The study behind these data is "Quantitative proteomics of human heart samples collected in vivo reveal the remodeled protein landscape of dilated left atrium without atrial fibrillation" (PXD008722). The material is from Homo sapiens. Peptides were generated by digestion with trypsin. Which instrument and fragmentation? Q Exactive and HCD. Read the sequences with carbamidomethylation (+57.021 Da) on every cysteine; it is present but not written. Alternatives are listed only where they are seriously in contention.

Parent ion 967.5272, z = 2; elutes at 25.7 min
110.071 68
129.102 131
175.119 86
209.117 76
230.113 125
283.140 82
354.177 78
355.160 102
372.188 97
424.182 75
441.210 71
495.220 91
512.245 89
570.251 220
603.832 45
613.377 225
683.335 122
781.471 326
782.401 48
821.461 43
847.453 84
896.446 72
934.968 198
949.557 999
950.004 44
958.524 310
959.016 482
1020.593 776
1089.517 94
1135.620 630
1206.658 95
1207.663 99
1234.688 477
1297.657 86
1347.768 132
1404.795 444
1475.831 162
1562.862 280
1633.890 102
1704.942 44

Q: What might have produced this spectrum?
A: QTAASAGLVDAPAPAPAAARK
Assignment confidence: 99%

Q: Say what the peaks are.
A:
mz,ion
613.38,y6
781.47,y8
949.56,y10
1020.59,y11
1135.62,y12
1234.69,y13
1347.77,y14
1404.80,y15
1475.83,y16
1562.86,y17
1633.89,y18
1704.94,y19
230.11,b2
372.19,b4
129.10,y1-H2O
283.14,b3-H2O
354.18,b4-H2O
355.16,b4-NH3
441.21,b5-H2O
512.25,b6-H2O
570.25,b7-NH3
683.34,b8-NH3
782.40,b9-NH3
896.45,b10-H2O
958.52,precursor-H2O++
959.02,precursor-NH3++

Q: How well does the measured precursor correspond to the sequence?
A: A theoretical m/z of 967.5263 puts the error at +0.9 ppm.